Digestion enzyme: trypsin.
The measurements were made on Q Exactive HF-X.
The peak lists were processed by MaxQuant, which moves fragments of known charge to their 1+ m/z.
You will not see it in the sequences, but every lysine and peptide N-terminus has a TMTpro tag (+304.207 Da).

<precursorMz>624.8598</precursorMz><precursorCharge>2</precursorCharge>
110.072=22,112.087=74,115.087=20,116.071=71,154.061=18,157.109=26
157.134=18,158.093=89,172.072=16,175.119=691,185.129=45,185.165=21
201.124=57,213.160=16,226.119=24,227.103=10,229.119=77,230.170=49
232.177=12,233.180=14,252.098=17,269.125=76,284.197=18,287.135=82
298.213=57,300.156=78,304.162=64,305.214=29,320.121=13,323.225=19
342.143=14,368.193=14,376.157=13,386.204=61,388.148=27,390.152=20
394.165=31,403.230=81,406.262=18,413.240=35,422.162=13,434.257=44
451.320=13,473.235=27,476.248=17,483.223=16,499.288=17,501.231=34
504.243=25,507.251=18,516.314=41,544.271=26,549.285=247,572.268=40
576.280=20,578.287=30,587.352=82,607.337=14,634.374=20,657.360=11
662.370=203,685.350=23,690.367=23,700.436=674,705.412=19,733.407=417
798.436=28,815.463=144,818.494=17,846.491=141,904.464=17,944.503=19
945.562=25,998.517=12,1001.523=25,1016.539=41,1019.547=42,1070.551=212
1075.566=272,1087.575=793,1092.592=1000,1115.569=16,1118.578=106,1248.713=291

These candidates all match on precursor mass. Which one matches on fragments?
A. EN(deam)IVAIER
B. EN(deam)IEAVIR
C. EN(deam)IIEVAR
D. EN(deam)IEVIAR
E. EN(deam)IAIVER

E, namely EN(deam)IAIVER. Matched b and y fragment ions: 9 for A, 7 for B, 7 for C, 7 for D and 13 for E.

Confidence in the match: very high
Ions assigned: 175.119: y1, 700.436: y6, 733.407: b4, 1248.713: prec, 549.285: b2, 662.370: b3, 815.463: y7, 846.491: b5, 158.093: y1-NH3, 587.352: y5, 287.135: y2-NH3, 403.230: y3, 300.156: int. N(deam)IA, 229.119: int. N(deam)I, 112.087: immonium R-NH3, 304.162: y2, 386.204: y3-NH3, 201.124: int. N(deam)I-CO, 298.213: int. IAI, 185.129: int. IA, 434.257: b1, 516.314: y4, 413.240: int. N(deam)IAI, 305.214: cleaved tag, 798.436: y7-NH3, 157.109: y1-H2O, 945.562: b6, 185.165: int. IV-CO, 634.374: a3, 705.412: a4, 157.134: int. IA-CO, 284.197: int. AIV, 406.262: a1, 818.494: a5, 499.288: y4-NH3, 213.160: int. IV